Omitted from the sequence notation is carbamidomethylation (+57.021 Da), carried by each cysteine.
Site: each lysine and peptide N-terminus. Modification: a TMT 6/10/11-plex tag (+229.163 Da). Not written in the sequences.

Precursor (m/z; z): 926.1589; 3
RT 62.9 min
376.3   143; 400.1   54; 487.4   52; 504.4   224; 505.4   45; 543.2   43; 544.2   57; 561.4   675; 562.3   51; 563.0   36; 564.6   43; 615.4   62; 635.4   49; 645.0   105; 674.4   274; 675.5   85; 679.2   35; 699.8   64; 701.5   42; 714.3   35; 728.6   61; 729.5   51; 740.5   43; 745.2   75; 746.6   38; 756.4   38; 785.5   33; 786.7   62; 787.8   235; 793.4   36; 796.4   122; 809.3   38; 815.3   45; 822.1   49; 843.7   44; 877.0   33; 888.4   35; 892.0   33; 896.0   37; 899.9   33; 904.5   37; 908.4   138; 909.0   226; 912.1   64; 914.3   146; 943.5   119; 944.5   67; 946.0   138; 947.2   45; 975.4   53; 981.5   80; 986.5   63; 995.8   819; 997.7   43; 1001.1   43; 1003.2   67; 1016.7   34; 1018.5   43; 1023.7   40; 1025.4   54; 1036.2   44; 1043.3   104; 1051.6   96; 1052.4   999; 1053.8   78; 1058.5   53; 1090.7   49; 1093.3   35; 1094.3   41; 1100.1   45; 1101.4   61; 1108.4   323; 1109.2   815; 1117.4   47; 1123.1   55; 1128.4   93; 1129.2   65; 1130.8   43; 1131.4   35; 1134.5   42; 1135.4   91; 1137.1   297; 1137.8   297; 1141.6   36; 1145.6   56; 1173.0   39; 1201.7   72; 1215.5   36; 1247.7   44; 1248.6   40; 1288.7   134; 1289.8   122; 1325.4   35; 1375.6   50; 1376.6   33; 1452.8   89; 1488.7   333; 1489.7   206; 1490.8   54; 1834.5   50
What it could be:
- IYEGSSDFSCLPTFGVIIGQK, 99%
Modified residues: only the fixed ones | Calculated monoisotopic mass: 2775.4559 Da | Mass error: -0.4 ppm | Cleavages seen: 15 of 20 | From protein: Peroxisomal multifunctional enzyme type 2 (HSD17B4, P51659) | Protein positions: 364-384 | Neutral mass: 2775.455 Da | Specificity: one end was not made by the enzyme
Assignments: {"b17^2+": 1052.4, "b16^2+": 995.8, "y3": 561.4, "b11": 1488.7, "b18^2+": 1108.4, "b19^2+": 1137.1, "y4": 674.4, "y2": 504.4, "b11 isotope": 1489.7, "y1": 376.3, "b14-H2O^2+": 908.4, "b15^2+": 946.0, "y10": 1288.7, "y10 isotope": 1289.8, "y7": 943.5, "y10^2+": 645.0, "y17^2+": 1043.3, "b8 or b19-H2O^2+": 1128.4, "y4 isotope": 675.5, "b7": 981.5, "y7 isotope": 944.5, "y3 isotope": 562.3, "b10": 1375.6, "y8": 1090.7, "b3": 635.4, "y2 isotope": 505.4, "y11^2+": 701.5, "b12^2+": 793.4, "b9": 1215.5, "b10 isotope": 1376.6}

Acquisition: Species of origin: Homo sapiens. Lysates reduced (TCEP), alkylated (iodoacetamide), SP3 on-bead Lys-C/trypsin digestion, TMT labelling, pooling, high-pH reversed-phase fractionation into 24 fractions; LC-MS/MS with FAIMS on Orbitrap Fusion. Recorded for this sample: material: cell line lysate. For digestion, trypsin was used. Mass spectrometer: Orbitrap Fusion. Fragmentation method: CID. The fragment scans are low resolution (about ±0.5 m/z).